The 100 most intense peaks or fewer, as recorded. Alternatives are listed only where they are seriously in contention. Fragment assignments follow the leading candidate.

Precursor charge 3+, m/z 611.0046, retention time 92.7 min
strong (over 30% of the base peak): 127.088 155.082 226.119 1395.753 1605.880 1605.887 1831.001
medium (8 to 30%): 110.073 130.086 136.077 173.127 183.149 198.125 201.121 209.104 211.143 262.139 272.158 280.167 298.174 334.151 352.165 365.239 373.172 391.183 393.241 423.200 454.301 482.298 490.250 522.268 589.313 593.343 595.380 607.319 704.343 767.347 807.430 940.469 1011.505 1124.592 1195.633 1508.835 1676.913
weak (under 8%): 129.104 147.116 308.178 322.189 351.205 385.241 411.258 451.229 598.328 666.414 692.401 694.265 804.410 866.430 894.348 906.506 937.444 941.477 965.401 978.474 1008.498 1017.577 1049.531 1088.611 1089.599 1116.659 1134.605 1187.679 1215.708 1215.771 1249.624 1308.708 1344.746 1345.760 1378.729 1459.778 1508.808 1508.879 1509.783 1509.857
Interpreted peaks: 262.139 -> y2; 391.183 -> y3; 490.250 -> y4; 589.313 -> y5; 704.343 -> y6; 940.469 -> y8; 1011.505 -> y9; 1124.592 -> y10; 1195.633 -> y11; 598.328 -> y11^2+; 1308.708 -> y12; 1395.753 -> y13; 1508.835 -> y14; 1605.887 -> y15; 1676.913 -> y16; 155.082 -> b2; 226.119 -> b3; 130.086 -> y1-NH3; 373.172 -> y3-H2O; 1378.729 -> y13-NH3; 127.088 -> a2; 198.125 -> a3; 1831.001 -> precursor; 183.149 -> int(PL-CO); 209.104 -> int(AH); 211.143 -> int(PL); 272.158 -> int(SLA); 280.167 -> int(PLS-H2O); 298.174 -> int(PLS); 322.189 -> int(LAH); 411.258 -> int(PLSL); 423.200 -> int(AHVD); 451.229 -> int(HVDV); 482.298 -> int(PLSLA); 595.380 -> int(PLSLAL); 110.073 -> imm(H); 941.477 -> y8 iso1
First choice: GPAPLSLALAHVDVVEDK
Certainty: secure
Elemental formula: C82H135N21O26
Bonds covered: 14 of 17
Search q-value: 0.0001

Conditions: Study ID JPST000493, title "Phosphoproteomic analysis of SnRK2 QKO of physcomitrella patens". Recorded for this sample: organism: Physcomitrella patens. Enzyme used for proteolysis: trypsin. Data were collected on TripleTOF 5600.